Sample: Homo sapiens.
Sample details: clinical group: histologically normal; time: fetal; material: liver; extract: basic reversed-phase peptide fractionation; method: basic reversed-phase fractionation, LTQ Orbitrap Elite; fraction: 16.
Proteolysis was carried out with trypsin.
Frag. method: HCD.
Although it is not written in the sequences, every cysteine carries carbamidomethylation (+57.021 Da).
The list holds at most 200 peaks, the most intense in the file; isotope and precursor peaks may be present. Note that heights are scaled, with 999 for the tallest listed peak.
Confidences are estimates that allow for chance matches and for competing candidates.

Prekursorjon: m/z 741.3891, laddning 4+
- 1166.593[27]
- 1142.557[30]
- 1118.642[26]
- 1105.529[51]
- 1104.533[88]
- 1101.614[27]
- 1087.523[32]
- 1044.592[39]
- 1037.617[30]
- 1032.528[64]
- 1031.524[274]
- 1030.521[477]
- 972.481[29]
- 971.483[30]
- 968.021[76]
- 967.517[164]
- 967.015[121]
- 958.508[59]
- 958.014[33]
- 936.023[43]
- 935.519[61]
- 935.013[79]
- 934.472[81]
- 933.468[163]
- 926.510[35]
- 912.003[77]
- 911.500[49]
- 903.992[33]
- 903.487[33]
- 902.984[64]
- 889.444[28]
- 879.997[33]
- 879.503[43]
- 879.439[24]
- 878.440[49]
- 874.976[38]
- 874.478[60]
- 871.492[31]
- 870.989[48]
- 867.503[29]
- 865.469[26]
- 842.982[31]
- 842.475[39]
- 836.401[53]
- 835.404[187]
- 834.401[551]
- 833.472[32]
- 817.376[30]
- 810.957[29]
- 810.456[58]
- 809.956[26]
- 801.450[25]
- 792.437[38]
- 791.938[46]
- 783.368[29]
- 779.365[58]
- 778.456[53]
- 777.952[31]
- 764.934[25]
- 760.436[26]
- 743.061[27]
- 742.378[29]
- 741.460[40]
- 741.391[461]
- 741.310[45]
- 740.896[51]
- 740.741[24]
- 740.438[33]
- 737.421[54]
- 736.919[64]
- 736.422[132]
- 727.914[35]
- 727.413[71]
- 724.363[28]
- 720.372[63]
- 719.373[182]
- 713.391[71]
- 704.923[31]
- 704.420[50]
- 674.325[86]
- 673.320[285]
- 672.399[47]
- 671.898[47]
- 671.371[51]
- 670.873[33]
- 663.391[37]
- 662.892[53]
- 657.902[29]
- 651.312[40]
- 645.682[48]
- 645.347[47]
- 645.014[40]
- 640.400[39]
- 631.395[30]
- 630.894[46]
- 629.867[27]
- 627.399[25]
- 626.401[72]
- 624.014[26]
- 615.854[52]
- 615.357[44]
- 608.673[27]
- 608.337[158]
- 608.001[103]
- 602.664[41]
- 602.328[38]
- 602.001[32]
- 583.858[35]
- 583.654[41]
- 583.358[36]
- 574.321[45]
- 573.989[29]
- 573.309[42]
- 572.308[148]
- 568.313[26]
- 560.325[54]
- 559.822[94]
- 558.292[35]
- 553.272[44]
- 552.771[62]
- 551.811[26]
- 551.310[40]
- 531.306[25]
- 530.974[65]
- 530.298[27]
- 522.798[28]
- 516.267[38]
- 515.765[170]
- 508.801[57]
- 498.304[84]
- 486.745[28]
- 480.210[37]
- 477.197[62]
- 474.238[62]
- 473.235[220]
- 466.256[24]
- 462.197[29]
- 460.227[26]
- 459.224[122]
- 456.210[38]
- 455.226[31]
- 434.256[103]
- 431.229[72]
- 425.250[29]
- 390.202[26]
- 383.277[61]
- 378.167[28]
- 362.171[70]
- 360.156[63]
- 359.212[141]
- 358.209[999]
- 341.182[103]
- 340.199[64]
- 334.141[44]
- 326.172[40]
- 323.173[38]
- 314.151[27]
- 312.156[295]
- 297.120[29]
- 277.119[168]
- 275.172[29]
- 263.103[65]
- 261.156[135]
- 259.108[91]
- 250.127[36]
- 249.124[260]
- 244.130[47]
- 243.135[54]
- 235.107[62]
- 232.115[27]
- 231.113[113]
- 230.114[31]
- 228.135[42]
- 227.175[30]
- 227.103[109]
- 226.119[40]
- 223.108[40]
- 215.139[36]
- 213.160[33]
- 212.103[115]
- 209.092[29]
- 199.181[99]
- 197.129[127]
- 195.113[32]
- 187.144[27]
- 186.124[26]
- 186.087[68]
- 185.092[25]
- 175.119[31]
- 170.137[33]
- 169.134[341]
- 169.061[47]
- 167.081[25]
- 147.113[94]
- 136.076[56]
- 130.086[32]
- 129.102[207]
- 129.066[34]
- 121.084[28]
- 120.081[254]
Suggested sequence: IIRDKGTM[+15.9949]LGKIEFEGQPVDFVDPNK
P(correct): 99%
Elemental formula: C132H212N34O41S; Theoretical neutral mass: 2961.5270 Da; Precursor mass error: +0.1 ppm; Bonds covered: 22 of 25; From protein: Carbamoyl-phosphate synthase [ammonia], mitochondrial (CPS1, P31327); Protein positions: 172-197; Species: Homo sapiens; Observed mass: 2961.527 Da; Residues the ladder does not order: G6-M8
Assigned peaks: 358.209: y3; 834.401: y7; 1030.521: y9; 741.391: prec++++; 169.134: PV-CO internal; 312.156: PVD internal; 673.320: PVDFVD internal; 1031.524: y9 iso1; 249.124: EF-CO internal; 120.081: imm F; 473.235: y4; 129.102: y1-H2O; 835.404: y7 iso1; 719.373: y6; 515.765: y9++; 277.119: EF internal; 967.517: b17++ iso1; 933.468: y8; 572.308: y5; 359.212: y3 iso1; 261.156: y2; 736.422: b13++; 197.129: PV internal; 459.224: PVDF internal; 967.015: b17++; 212.103: PN internal; 341.182: y3-NH3; 199.181: a2; 147.113: y1; 259.108: EF-H2O internal; 674.325: PVDFVD internal iso1; 498.304: b4; 934.472: y8 iso1; 968.021: b17++ iso2; 626.401: b5; 727.413: b13-H2O++; 362.171: VDF internal; 186.087: GQ internal; 263.103: DF internal; 736.919: b13++ iso1; 902.984: b16++; 1032.528: y9 iso2; 340.199: y3-H2O; 720.372: y6 iso1; 235.107: DF-CO internal; 474.238: y4 iso1; 477.197: DFVD internal; 383.277: b3; 874.478: b15++; 958.508: b17-NH3++; 243.135: IE internal; 737.421: b13++ iso2; 836.401: y7 iso2; 662.892: b12-H2O++; 615.854: b11++ iso1; 645.682: b17+++ iso2; 244.130: y2-NH3; 671.898: b12++; 672.399: b12++ iso1; 645.347: b17+++ iso1; 615.357: b11++; 334.141: FEG internal; 573.309: y5 iso1; 602.664: b16+++ iso1; 226.119: QP internal; 645.014: b17+++; 551.310: b10++; 1044.592: b9; 874.976: b15++ iso1; 602.328: b16+++; 516.267: y9++ iso1; 456.210: y4-NH3; 663.391: b12-H2O++ iso1; 215.139: IE-CO internal; 250.127: EF-CO internal iso1; 558.292: PVDFV internal; 727.914: b13-H2O++ iso1; 903.487: b16++ iso1; 958.014: b17-H2O++; 170.137: PV-CO internal iso1; 903.992: b16++ iso2; 130.086: y1-NH3; 455.226: y4-H2O; 227.175: b2; 817.376: y7-NH3; 1037.617: b10-CH4SO; 867.503: b8-CH4SO; 462.197: FEGQ internal; 522.798: b9++; 121.084: imm F iso1; 1101.614: b10; 186.124: KG internal; 865.469: b15-H2O++; 809.956: b14++; 390.202: IEF internal; 460.227: PVDF internal iso1; 551.811: b10++ iso1; 627.399: b5 iso1; 466.256: b8++